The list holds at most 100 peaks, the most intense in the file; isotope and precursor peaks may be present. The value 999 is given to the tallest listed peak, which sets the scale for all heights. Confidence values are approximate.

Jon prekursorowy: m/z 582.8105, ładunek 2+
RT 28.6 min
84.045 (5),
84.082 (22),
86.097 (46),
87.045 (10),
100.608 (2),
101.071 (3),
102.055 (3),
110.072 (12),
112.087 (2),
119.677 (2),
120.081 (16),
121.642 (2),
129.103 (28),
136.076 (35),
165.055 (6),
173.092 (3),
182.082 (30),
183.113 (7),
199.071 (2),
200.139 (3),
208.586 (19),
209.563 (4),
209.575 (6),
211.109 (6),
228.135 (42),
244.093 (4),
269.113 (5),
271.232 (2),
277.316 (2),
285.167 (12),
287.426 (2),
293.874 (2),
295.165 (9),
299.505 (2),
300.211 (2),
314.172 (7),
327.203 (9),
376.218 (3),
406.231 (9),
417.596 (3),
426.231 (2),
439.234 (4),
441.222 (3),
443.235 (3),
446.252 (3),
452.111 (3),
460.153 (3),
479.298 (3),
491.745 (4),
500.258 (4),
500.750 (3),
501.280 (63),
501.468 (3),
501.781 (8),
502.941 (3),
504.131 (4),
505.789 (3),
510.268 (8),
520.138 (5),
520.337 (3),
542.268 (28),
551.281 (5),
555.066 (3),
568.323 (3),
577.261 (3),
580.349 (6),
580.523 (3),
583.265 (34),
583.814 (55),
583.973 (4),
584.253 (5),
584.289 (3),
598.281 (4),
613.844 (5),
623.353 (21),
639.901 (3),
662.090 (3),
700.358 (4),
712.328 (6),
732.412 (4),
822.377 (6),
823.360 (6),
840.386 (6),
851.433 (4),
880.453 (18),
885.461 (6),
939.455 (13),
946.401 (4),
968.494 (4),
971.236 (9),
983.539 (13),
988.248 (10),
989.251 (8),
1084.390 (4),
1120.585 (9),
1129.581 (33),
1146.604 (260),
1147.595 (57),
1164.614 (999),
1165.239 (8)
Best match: QRQEIRTAY (highly likely, 90%)
Modifications: none; Formula: C49H81N17O16; Matched intensity: 56%; Bonds covered: 5 of 8; Order taken from the database: Q1-R2, Q3-E4, T7-A8
Matched peaks: 84.045 (imm(E-H2O)), 86.097 (imm(L/I)), 101.071 (a1+), 102.055 (imm(E)), 112.087 (imm(R-NH3)), 136.076 (imm(Y)), 182.082 (y1+), 285.167 (b2+), 406.231 (b6++), 510.268 (y4+), 542.268 (b4+), 623.353 (y5+), 880.453 (y7+), 983.539 (b8+), 1164.614 (precursor+)

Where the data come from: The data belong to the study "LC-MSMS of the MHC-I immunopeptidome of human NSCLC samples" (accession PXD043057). The sample comes from Homo sapiens. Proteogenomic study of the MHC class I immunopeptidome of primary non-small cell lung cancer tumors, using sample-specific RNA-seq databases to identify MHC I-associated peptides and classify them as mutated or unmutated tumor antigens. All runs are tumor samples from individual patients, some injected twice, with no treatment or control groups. Experimental condition: material: lung tumor tissue; clinical group: non-small cell lung carcinoma; extract: MHC class I immunoprecipitation (W6/32), eluted peptides. Keep in mind that nobody digested this sample with a protease before measuring it. Acquired on orbitrap.